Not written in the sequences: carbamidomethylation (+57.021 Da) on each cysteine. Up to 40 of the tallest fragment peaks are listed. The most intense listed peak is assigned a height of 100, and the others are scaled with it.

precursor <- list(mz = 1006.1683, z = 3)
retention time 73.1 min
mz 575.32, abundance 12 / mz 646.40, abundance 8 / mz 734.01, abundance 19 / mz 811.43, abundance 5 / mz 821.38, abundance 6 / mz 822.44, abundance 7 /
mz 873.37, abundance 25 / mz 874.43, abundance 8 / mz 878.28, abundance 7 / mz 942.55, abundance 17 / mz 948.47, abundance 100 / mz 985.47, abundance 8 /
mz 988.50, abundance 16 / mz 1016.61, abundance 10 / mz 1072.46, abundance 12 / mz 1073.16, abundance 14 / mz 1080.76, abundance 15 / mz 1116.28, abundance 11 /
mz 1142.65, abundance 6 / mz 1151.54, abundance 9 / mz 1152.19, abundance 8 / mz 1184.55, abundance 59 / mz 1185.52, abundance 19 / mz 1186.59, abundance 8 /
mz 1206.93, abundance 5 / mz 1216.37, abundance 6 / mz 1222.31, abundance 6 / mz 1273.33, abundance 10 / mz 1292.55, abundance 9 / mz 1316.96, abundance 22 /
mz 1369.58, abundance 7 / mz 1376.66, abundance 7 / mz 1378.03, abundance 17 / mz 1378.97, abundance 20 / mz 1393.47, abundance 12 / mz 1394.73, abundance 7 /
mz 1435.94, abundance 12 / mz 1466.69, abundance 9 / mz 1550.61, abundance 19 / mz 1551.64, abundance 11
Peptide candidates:
1. SSPISNEAAKPSFSFPGKPVDVQAPTDDK | 0.99
Chemical formula: C133H206N34O46
Calculated mass: 3015.4825 Da
Intensity explained: 77%
Bond coverage: 15 of 28
Protein's organism: Saccharomyces cerevisiae
Interpreted peaks:
575.32 y5
646.40 y6
734.01 y14²⁺
811.43 y23³⁺
873.37 y8
874.43 y8 M+1
878.28 y25³⁺
948.47 y27³⁺
985.47 b10
988.50 y9
1016.61 y19²⁺
1072.46 b21²⁺
1080.76 y20²⁺
1116.28 y21²⁺
1142.65 y22-H2O²⁺
1151.54 b12-H2O or y22²⁺
1184.55 y11
1185.52 y11 M+1
1216.37 y23²⁺
1273.33 y24²⁺
1316.96 y25²⁺
1378.03 b27²⁺
1435.94 b28²⁺
1466.69 y14
1550.61 b15
1551.64 b15 M+1

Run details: Species sampled: Saccharomyces cerevisiae. Recorded for this sample: material: daughter cells; treatment: alpha-factor synchronization; time: one cell cycle after G1 release; fraction: fraction 5. Peptides were produced with trypsin as the protease. Spectra were acquired on LTQ Orbitrap. Expect fragment mass errors of up to 0.5 m/z.